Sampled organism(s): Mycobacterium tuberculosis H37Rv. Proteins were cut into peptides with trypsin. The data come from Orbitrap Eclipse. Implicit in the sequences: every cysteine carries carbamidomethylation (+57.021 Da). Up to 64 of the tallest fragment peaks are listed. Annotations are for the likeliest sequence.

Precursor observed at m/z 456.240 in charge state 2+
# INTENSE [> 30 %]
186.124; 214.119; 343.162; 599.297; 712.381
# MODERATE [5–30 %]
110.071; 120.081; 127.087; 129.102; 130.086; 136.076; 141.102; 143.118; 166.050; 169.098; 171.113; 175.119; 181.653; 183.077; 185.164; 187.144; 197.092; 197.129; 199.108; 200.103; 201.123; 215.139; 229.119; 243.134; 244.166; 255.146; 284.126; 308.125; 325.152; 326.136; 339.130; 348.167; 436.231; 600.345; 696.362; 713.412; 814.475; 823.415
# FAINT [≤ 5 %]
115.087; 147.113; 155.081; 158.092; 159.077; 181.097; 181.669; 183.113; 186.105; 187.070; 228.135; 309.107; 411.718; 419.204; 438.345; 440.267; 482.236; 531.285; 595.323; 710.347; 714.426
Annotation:
136.076 immonium Y
158.092 y1-17
175.119 y1
183.077 b2-17
200.103 b2
348.167 y2-17
419.204 y3-17
436.231 y3
599.297 y4
712.381 y5
823.415 y6-17
Candidate: AQIYAW(kyn)R
Confidence in the match: fairly high, 90%
Modifications: oxidation to kynurenine on W6
Matched intensity: 24%
Bond coverage: 4 of 6
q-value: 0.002
Species: Mycobacterium tuberculosis
Order not shown by the fragments: A1-Q2, A5-W6